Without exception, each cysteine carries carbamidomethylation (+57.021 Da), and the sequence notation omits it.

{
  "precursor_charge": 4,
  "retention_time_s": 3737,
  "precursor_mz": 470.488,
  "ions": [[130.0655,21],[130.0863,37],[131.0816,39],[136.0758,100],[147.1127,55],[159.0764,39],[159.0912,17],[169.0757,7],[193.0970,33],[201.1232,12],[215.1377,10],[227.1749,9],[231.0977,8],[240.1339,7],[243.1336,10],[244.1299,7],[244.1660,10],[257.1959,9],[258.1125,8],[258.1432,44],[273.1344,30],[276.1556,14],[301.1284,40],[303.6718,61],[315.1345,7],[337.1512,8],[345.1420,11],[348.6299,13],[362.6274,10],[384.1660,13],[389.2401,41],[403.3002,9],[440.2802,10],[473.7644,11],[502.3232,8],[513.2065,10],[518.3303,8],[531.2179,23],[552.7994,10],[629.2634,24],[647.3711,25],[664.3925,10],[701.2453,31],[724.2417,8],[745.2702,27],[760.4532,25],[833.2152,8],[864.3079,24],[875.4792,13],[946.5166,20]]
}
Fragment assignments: y1 147.1127 | y3 403.3002 | y4 518.3303 | y5 647.3711 | y6 760.4532 | y7 875.4792 | y8 946.5166 | y8²⁺ 473.7644 | y10²⁺ 552.7994 | b2 301.1284 | b4 531.2179 | y1-NH3 130.0863 | y2-H2O 257.1959 | b3-H2O 384.1660 | b4-H2O 513.2065 | a2 273.1344 | internal SAAD 345.1420 | W immonium 159.0912
Candidate: NWTEIMSAADIEDKKK (firm, 99%)
Elemental formula: C81H131N21O28S
Intensity explained: 35%
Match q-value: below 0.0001
Organism: Streptococcus mutans

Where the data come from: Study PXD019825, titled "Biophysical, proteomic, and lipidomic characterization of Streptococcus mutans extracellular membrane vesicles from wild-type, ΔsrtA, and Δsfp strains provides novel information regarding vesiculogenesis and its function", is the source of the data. Sample from Streptococcus mutans serotype C. Enzyme: trypsin. The mass spectrometer was Q Exactive HF.